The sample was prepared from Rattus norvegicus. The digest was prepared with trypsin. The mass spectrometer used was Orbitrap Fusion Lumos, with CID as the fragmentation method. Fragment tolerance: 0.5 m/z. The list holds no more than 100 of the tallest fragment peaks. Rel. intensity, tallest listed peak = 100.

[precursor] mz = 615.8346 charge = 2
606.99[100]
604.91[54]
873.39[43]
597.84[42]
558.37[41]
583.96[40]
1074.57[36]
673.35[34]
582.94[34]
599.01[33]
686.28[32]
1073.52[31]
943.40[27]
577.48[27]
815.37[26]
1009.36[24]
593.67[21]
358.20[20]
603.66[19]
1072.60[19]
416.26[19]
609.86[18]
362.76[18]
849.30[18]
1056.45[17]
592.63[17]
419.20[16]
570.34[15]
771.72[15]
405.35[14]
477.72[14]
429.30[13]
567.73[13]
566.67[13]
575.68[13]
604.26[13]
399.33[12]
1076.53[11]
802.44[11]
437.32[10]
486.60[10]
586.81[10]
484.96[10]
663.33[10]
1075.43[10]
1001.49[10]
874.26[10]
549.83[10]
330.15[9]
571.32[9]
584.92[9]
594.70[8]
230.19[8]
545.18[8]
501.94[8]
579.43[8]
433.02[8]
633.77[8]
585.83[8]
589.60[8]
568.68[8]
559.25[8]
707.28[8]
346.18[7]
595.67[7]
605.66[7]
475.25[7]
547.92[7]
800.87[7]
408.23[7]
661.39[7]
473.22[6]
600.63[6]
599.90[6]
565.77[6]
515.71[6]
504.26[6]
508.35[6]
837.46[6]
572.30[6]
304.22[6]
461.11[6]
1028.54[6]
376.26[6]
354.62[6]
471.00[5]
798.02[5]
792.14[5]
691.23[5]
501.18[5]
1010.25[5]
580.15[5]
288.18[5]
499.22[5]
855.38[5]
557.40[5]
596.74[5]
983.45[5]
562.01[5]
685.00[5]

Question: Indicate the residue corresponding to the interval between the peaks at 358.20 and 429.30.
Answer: They sit 71.10 apart, and that matches alanine (A) (residue mass 71.04).

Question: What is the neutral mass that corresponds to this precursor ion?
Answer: Applying (m/z − 1.00728) × 2 yields 1229.655 Da.

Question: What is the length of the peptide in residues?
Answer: Residue count: 8.

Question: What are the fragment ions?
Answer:
288.18 → y2
330.15 → a1
358.20 → b1
416.26 → y3
429.30 → b2
437.32 → y7++
545.18 → y4
558.37 → b3
559.25 → b3 isotope
606.99 → precursor-H2O++
673.35 → y5
686.28 → b4
802.44 → y6
815.37 → b5
855.38 → y7-H2O
873.39 → y7
874.26 → y7 isotope
943.40 → b6
1028.54 → a7
1056.45 → b7

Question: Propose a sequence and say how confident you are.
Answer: [TMT6plex]-QAEQEQLR
Confidence: firm
Lower-ranked matches: none found

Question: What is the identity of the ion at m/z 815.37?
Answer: m/z 815.37 is identified as b5, representing the first 5 residues (QAEQE), charge 1+.